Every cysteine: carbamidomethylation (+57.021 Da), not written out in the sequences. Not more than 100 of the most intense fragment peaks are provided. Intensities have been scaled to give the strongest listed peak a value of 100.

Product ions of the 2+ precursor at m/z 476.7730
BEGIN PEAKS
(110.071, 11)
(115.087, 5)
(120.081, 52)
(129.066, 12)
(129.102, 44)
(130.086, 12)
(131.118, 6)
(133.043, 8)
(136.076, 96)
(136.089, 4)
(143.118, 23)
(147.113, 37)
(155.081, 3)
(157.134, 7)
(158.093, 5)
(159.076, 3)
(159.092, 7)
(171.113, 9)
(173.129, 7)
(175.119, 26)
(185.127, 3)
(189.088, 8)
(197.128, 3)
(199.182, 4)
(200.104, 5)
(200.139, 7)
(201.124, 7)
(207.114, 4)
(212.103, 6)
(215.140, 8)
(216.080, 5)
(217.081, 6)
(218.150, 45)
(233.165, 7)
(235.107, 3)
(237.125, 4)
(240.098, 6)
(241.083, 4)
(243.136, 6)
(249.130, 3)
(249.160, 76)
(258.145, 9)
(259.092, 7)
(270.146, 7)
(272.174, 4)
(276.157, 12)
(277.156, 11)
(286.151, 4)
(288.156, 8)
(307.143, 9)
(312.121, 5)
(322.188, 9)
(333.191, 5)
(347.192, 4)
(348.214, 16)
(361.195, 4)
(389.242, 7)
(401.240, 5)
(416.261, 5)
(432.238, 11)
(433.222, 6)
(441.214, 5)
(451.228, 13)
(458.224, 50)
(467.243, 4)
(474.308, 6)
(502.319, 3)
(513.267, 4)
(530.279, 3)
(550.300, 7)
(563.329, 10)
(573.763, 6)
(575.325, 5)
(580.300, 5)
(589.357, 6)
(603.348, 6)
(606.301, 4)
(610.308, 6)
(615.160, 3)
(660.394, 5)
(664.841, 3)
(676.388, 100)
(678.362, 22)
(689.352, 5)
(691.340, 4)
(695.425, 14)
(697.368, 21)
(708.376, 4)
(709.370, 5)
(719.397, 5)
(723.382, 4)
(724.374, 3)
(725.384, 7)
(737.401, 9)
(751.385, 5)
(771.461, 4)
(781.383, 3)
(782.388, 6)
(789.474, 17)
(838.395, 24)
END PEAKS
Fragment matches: 147.113 y1, 276.157 y2, 389.242 y3, 502.319 y4, 589.357 y5, 676.388 y6, 789.474 y7, 277.156 b2, 129.102 y1-H2O, 130.086 y1-NH3, 258.145 y2-H2O, 771.461 y7-H2O, 249.160 a2, 270.146 int(ISS-H2O), 288.156 int(ISS), 401.240 int(ISSL), 136.076 imm(Y)
Best match: YISSLLEK, high, 99%
Chemical formula: C44H73N9O14 | Calculated mass: 951.5277 Da | Precursor error: +3.9 ppm | Matched intensity: 39% | Cleavages seen: 7 of 7 | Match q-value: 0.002 | Source protein: Cullin-associated NEDD8-dissociated protein 2 (Cand2, Q6ZQ73) | Protein positions: 7-14 | Taxon: Mus musculus | Neutral mass: 951.531 Da | Termini: one end was not made by the enzyme | Residues whose order the peaks leave open: none

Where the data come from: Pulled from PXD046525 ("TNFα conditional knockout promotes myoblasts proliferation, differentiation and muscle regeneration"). In terms of species, the sample is from Mus musculus. Sample conditions: material: primary myoblasts; genotype: floxed control (Tnf flox); time: 2 days differentiation; extract: cytoplasmic protein fraction. The proteins were cleaved with trypsin. Setup: Orbitrap Exploris 480, HCD.